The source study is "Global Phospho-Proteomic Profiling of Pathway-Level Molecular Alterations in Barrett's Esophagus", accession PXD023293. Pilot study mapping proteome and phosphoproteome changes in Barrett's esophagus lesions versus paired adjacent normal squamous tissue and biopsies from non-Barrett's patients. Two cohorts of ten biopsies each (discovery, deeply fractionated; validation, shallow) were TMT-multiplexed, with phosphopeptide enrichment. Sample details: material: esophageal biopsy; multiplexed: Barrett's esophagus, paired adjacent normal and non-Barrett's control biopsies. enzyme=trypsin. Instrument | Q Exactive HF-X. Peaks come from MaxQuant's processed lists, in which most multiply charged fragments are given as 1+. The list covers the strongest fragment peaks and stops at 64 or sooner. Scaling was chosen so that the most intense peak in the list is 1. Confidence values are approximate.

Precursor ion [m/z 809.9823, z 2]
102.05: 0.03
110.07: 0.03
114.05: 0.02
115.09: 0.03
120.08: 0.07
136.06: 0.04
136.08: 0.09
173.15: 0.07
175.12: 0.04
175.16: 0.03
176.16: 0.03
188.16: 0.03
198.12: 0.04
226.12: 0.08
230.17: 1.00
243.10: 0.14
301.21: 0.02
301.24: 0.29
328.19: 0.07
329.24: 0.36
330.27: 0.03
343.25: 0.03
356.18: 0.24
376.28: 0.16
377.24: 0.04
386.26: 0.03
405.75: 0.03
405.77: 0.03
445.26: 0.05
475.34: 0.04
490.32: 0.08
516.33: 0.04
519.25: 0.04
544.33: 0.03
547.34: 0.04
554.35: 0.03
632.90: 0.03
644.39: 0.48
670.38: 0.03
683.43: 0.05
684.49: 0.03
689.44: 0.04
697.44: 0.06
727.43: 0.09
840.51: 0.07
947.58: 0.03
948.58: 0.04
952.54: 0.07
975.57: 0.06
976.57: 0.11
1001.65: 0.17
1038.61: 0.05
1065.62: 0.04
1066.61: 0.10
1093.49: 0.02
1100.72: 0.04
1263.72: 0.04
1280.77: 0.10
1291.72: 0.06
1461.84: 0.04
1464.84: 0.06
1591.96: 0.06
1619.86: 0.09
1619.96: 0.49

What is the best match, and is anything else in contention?
(ac)-AELYVK(tmt)PGNK(tmt)
Est. probability: 99%

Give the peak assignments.
y1 376.28, y2 490.32, y3 547.34, y4 644.39, y5 1001.65, y6 1100.72, b1 114.05, b2 243.10, b3 356.18, b4 519.25, b6 975.57, a3 328.19, a6 947.58, Imm-E 102.05, Imm-Y 136.08, cleaved tag 230.17

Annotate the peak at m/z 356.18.
At m/z 356.18 the ion is b3, which denotes the first 3 residues (AEL), charge 1+.

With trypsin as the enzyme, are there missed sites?
Count: 0.

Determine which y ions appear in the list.
y1, y2, y3, y4, y5 and y6.

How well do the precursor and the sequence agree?
From the calculated m/z, 809.9821, an error of +0.3 ppm follows.